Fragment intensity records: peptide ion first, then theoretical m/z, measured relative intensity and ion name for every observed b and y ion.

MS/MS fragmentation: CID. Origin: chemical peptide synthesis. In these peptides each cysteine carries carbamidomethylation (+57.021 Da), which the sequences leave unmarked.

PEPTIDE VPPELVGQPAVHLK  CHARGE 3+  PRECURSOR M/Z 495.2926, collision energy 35
```text
mz:849.494 int:2 ion:y8
mz:820.456 int:13 ion:b8
mz:792.473 int:1 ion:y7
mz:692.398 int:15 ion:b7
mz:669.382 int:3 ion:b13^2
mz:664.414 int:47 ion:y6
mz:644.375 int:100 ion:y12^2
mz:635.376 int:29 ion:b6
mz:612.840 int:5 ion:b12^2
mz:595.848 int:2 ion:y11^2
mz:567.361 int:4 ion:y5
mz:536.308 int:14 ion:b5
mz:531.327 int:3 ion:y10^2
mz:474.785 int:7 ion:y9^2
mz:425.251 int:7 ion:y8^2
mz:423.224 int:3 ion:b4
mz:397.256 int:4 ion:y3
mz:332.711 int:42 ion:y6^2
mz:260.197 int:2 ion:y2
mz:248.666 int:2 ion:y4^2
mz:197.128 int:10 ion:b2
```

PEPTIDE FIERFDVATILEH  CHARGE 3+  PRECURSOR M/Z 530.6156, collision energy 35
```text
mz:1079.552 int:2 ion:b9
mz:978.504 int:8 ion:b8
mz:907.467 int:16 ion:b7
mz:808.399 int:14 ion:b6
mz:782.441 int:16 ion:y7
mz:721.886 int:8 ion:y12^2
mz:717.885 int:10 ion:b12^2
mz:693.372 int:4 ion:b5
mz:683.372 int:32 ion:y6
mz:665.344 int:100 ion:y11^2
mz:653.364 int:10 ion:b11^2
mz:612.335 int:52 ion:y5
mz:600.822 int:8 ion:y10^2
mz:596.822 int:10 ion:b10^2
mz:546.303 int:2 ion:b4
mz:540.280 int:12 ion:b9^2
mz:522.772 int:2 ion:y9^2
mz:511.287 int:40 ion:y4
mz:489.756 int:38 ion:b8^2
mz:454.237 int:28 ion:b7^2
mz:449.237 int:4 ion:y8^2
mz:404.703 int:14 ion:b6^2
mz:398.203 int:32 ion:y3
mz:391.724 int:4 ion:y7^2
mz:390.202 int:4 ion:b3
mz:342.190 int:8 ion:y6^2
mz:306.671 int:10 ion:y5^2
mz:285.119 int:4 ion:y2
mz:261.160 int:16 ion:b2
mz:256.147 int:4 ion:y4^2
mz:199.605 int:2 ion:y3^2
mz:156.077 int:6 ion:y1
```

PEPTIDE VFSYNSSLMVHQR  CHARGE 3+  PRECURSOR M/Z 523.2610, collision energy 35
```text
mz:734.854 int:12 ion:y12^2
mz:661.320 int:100 ion:y11^2
mz:617.803 int:5 ion:y10^2
mz:536.272 int:3 ion:y9^2
mz:479.250 int:2 ion:y8^2
mz:435.734 int:9 ion:y7^2
mz:247.144 int:9 ion:b2
```

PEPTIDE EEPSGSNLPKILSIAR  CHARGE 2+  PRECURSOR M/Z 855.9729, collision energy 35
```text
mz:1536.827 int:1 ion:b15
mz:1452.853 int:2 ion:y14
mz:1355.801 int:2 ion:y13
mz:1268.769 int:3 ion:y12
mz:1265.674 int:1 ion:b12
mz:1211.747 int:2 ion:y11
mz:1152.589 int:3 ion:b11
mz:1124.715 int:6 ion:y10
mz:1010.672 int:6 ion:y9
mz:897.588 int:40 ion:y8
mz:814.358 int:4 ion:b8
mz:800.535 int:2 ion:y7
mz:791.452 int:14 ion:y15^2
mz:733.398 int:1 ion:b14^2
mz:726.930 int:100 ion:y14^2
mz:701.274 int:2 ion:b7
mz:678.404 int:3 ion:y13^2
mz:672.440 int:5 ion:y6
mz:634.888 int:4 ion:y12^2
mz:606.377 int:2 ion:y11^2
mz:587.231 int:1 ion:b6
mz:559.356 int:7 ion:y5
mz:446.272 int:4 ion:y4
mz:443.177 int:2 ion:b4
```

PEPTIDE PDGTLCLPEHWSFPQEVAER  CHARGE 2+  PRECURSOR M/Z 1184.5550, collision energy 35
```text
mz:1993.911 int:4 ion:b17
mz:1894.843 int:3 ion:b16
mz:1884.870 int:7 ion:y15
mz:1765.800 int:1 ion:b15
mz:1724.839 int:12 ion:y14
mz:1611.755 int:100 ion:y13
mz:1540.689 int:29 ion:b13
mz:1514.702 int:3 ion:y12
mz:1393.620 int:11 ion:b12
mz:1385.660 int:22 ion:y11
mz:1306.589 int:20 ion:b11
mz:1248.601 int:37 ion:y10
mz:1136.029 int:4 ion:y19^2
mz:1120.509 int:26 ion:b10
mz:1097.499 int:1 ion:b19^2
mz:1078.515 int:100 ion:y18^2
mz:1062.521 int:45 ion:y9
mz:1050.004 int:2 ion:y17^2
mz:1032.978 int:2 ion:b18^2
mz:999.481 int:5 ion:y16^2
mz:983.450 int:5 ion:b9
mz:975.489 int:21 ion:y8
mz:947.925 int:1 ion:b16^2
mz:942.939 int:9 ion:y15^2
mz:862.923 int:3 ion:y14^2
mz:828.421 int:52 ion:y7
mz:806.381 int:5 ion:y13^2
mz:757.855 int:2 ion:y12^2
mz:757.355 int:6 ion:b7
mz:731.368 int:1 ion:y6
mz:693.333 int:2 ion:y11^2
mz:644.271 int:3 ion:b6
mz:603.310 int:2 ion:y5
mz:484.240 int:2 ion:b5
mz:474.267 int:5 ion:y4
mz:375.199 int:2 ion:y3
```

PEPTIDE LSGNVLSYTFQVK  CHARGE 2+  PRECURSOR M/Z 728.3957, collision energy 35
```text
mz:1342.700 int:1 ion:y12
mz:1309.679 int:5 ion:b12
mz:1255.668 int:6 ion:y11
mz:1210.610 int:3 ion:b11
mz:1198.647 int:2 ion:y10
mz:1084.604 int:11 ion:y9
mz:1082.552 int:2 ion:b10
mz:985.535 int:100 ion:y8
mz:935.483 int:2 ion:b9
mz:872.451 int:75 ion:y7
mz:834.436 int:3 ion:b8
mz:785.419 int:27 ion:y6
mz:671.372 int:5 ion:b7
mz:628.338 int:3 ion:y11^2
mz:622.356 int:18 ion:y5
mz:584.340 int:12 ion:b6
mz:521.308 int:11 ion:y4
mz:471.256 int:19 ion:b5
mz:436.729 int:4 ion:y7^2
mz:374.240 int:3 ion:y3
mz:372.188 int:3 ion:b4
mz:246.181 int:2 ion:y2
```

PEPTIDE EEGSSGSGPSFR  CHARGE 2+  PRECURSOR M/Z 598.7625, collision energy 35
```text
mz:1022.406 int:2 ion:b11
mz:938.433 int:25 ion:y10
mz:881.411 int:5 ion:y9
mz:875.338 int:2 ion:b10
mz:794.379 int:45 ion:y8
mz:707.347 int:71 ion:y7
mz:691.253 int:3 ion:b8
mz:650.326 int:33 ion:y6
mz:634.231 int:4 ion:b7
mz:563.294 int:100 ion:y5
mz:547.199 int:3 ion:b6
mz:534.241 int:4 ion:y11^2
mz:506.272 int:44 ion:y4
mz:490.178 int:3 ion:b5
mz:469.720 int:13 ion:y10^2
mz:441.209 int:4 ion:y9^2
mz:409.219 int:5 ion:y3
mz:403.146 int:4 ion:b4
mz:397.693 int:2 ion:y8^2
mz:322.187 int:15 ion:y2
mz:316.114 int:2 ion:b3
mz:259.092 int:6 ion:b2
mz:175.119 int:2 ion:y1
```

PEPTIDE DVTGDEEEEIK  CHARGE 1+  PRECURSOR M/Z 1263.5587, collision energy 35
```text
mz:1148.532 int:100 ion:y10
mz:1117.453 int:31 ion:b10
mz:1049.463 int:36 ion:y9
mz:1004.369 int:63 ion:b9
mz:948.416 int:23 ion:y8
mz:891.394 int:8 ion:y7
mz:875.326 int:21 ion:b8
mz:776.367 int:65 ion:y6
mz:746.284 int:11 ion:b7
mz:647.325 int:23 ion:y5
mz:617.241 int:7 ion:b6
mz:518.282 int:15 ion:y4
mz:488.199 int:2 ion:b5
mz:389.239 int:3 ion:y3
```

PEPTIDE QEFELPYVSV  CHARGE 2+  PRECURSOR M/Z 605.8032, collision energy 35
```text
mz:1093.520 int:6 ion:b9
mz:1006.488 int:96 ion:b8
mz:907.420 int:21 ion:b7
mz:744.356 int:4 ion:b6
mz:677.387 int:6 ion:y6
mz:647.304 int:85 ion:b5
mz:564.303 int:100 ion:y5
mz:534.219 int:9 ion:b4
mz:467.250 int:2 ion:y4
mz:405.177 int:2 ion:b3
mz:304.187 int:6 ion:y3
mz:205.118 int:47 ion:y2
```

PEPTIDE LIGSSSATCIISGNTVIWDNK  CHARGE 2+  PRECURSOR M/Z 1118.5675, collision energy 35
```text
mz:1975.979 int:8 ion:b19
mz:1860.952 int:8 ion:b18
mz:1778.874 int:3 ion:y16
mz:1691.842 int:6 ion:y15
mz:1674.873 int:28 ion:b17
mz:1620.805 int:25 ion:y14
mz:1561.789 int:28 ion:b16
mz:1519.757 int:25 ion:y13
mz:1462.721 int:8 ion:b15
mz:1361.673 int:8 ion:b14
mz:1359.727 int:25 ion:y12
mz:1247.630 int:28 ion:b13
mz:1246.643 int:61 ion:y11
mz:1190.609 int:11 ion:b12
mz:1133.559 int:100 ion:y10
mz:1103.577 int:61 ion:b11
mz:1062.026 int:17 ion:y20^2
mz:1046.526 int:61 ion:y9
mz:1005.483 int:14 ion:y19^2
mz:990.492 int:31 ion:b10
mz:989.505 int:19 ion:y8
mz:976.973 int:8 ion:y18^2
mz:889.941 int:17 ion:y16^2
mz:877.408 int:22 ion:b9
mz:875.462 int:28 ion:y7
mz:810.906 int:3 ion:y14^2
mz:774.414 int:31 ion:y6
mz:760.382 int:14 ion:y13^2
mz:717.378 int:6 ion:b8
mz:680.367 int:6 ion:y12^2
mz:675.346 int:100 ion:y5
mz:616.330 int:8 ion:b7
mz:567.283 int:6 ion:y10^2
mz:562.262 int:61 ion:y4
mz:545.293 int:8 ion:b6
mz:458.261 int:6 ion:b5
mz:376.183 int:3 ion:y3
```

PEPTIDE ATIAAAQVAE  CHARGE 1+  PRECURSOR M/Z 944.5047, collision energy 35
```text
mz:797.452 int:45 ion:b9
mz:772.420 int:2 ion:y8
mz:726.414 int:100 ion:b8
mz:659.336 int:11 ion:y7
mz:627.346 int:18 ion:b7
mz:588.299 int:4 ion:y6
mz:517.262 int:3 ion:y5
mz:499.287 int:5 ion:b6
mz:446.225 int:5 ion:y4
mz:428.250 int:3 ion:b5
```

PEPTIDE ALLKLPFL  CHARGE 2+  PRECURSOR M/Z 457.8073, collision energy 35
```text
mz:783.513 int:42 ion:b7
mz:730.486 int:100 ion:y6
mz:636.444 int:6 ion:b6
mz:617.402 int:20 ion:y5
mz:539.392 int:11 ion:b5
mz:489.307 int:6 ion:y4
mz:426.307 int:5 ion:b4
mz:422.289 int:5 ion:y7^2
mz:392.260 int:6 ion:b7^2
mz:376.223 int:13 ion:y3
mz:365.747 int:6 ion:y6^2
mz:318.726 int:3 ion:b6^2
mz:298.213 int:8 ion:b3
mz:279.170 int:3 ion:y2
mz:185.128 int:30 ion:b2
mz:132.102 int:3 ion:y1
```